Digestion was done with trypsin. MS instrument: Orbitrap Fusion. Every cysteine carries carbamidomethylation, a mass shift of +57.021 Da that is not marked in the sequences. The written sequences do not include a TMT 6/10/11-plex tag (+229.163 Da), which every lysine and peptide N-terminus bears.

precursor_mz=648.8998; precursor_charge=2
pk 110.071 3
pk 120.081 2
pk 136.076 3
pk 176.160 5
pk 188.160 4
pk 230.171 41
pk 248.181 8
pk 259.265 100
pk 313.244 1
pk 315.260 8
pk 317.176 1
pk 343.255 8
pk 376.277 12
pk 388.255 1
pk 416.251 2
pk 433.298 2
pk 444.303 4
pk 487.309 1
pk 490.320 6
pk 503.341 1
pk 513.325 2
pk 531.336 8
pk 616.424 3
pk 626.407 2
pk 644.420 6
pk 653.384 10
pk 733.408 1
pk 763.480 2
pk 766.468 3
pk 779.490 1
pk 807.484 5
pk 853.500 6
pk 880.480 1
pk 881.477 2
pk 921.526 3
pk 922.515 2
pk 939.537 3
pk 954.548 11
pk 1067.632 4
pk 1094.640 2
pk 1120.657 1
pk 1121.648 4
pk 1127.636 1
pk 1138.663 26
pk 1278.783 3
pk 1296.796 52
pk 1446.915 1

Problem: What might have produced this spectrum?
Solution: LTSIYNK
Chance of being right: 99%

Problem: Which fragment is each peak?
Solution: [(1296.796, "precursor"), (230.171, "tag ion"), (376.277, "y1"), (954.548, "y6"), (653.384, "y3"), (343.255, "b1"), (531.336, "b3"), (315.260, "a1"), (644.420, "b4"), (490.320, "y2"), (853.500, "y5"), (807.484, "b5"), (444.303, "b2"), (616.424, "a4"), (766.468, "y4"), (921.526, "b6"), (136.076, "immonium Y"), (513.325, "b3-H2O"), (626.407, "b4-H2O"), (779.490, "a5"), (503.341, "a3")]

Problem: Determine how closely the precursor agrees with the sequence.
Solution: The theoretical value, m/z 648.9000, yields a relative error of -0.3 ppm.

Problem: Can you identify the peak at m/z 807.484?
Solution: mz=807.484; ion=b5; description=the first 5 residues (LTSIY), charge 1+

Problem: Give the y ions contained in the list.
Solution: y1, y2, y3, y4, y5 and y6.

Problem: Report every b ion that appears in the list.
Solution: b1, b2, b3, b4, b5 and b6.